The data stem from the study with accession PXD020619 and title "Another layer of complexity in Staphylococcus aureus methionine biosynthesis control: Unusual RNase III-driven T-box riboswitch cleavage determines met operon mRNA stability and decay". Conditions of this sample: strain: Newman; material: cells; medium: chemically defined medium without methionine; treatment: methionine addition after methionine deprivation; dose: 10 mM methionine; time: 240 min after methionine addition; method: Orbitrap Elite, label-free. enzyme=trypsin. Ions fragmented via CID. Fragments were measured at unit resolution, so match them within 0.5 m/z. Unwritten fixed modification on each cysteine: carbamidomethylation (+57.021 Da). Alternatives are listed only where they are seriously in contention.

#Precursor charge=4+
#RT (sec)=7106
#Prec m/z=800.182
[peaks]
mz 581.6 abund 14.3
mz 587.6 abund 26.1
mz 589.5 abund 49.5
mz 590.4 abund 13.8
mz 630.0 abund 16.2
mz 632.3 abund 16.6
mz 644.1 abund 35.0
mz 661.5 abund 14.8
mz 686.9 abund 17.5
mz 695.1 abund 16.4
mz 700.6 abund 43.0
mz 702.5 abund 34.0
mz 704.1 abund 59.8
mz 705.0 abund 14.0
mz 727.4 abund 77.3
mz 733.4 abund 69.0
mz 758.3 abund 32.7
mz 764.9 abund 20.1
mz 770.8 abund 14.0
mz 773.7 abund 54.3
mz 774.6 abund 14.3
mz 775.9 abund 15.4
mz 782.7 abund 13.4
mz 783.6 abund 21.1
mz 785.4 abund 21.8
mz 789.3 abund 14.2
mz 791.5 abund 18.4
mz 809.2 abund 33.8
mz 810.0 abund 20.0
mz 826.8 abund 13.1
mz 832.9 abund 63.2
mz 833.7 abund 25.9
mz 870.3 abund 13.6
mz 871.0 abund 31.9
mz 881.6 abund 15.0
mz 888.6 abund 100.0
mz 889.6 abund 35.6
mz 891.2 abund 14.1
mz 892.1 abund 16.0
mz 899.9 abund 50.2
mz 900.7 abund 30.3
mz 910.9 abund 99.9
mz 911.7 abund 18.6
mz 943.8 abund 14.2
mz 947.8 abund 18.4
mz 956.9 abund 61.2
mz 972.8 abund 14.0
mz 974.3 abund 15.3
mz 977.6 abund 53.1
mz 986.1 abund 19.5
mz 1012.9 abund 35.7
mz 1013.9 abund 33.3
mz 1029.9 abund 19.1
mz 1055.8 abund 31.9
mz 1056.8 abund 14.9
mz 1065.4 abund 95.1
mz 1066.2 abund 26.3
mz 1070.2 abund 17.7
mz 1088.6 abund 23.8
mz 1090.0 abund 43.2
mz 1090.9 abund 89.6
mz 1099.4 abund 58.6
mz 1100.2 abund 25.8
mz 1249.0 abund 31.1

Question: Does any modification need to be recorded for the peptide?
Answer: No, nothing to report.

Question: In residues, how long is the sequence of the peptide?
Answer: 29 residues in total.

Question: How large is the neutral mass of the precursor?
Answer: M = (m/z − 1.00728) × 4 = 3196.699 Da.

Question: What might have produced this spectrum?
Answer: IEQVHDKPLIILDGAHNSESIDALIDTIK
Confidence: 0.99
Other contenders: -

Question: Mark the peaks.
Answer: 587.6 = b10 2+, 589.5 = y5, 590.4 = y5 13C, 644.1 = b11 2+, 700.6 = b12 2+, 702.5 = y6, 733.4 = b20 3+, 758.3 = b13 2+, 773.7 = y7, 774.6 = y7 13C, 888.6 = y8, 889.6 = y8 13C, 899.9 = y17 2+, 956.9 = y18 2+, 1012.9 = y19 2+, 1055.8 = b19 2+, 1088.6 = y10, 1099.4 = b20 2+, 1249.0 = b23 2+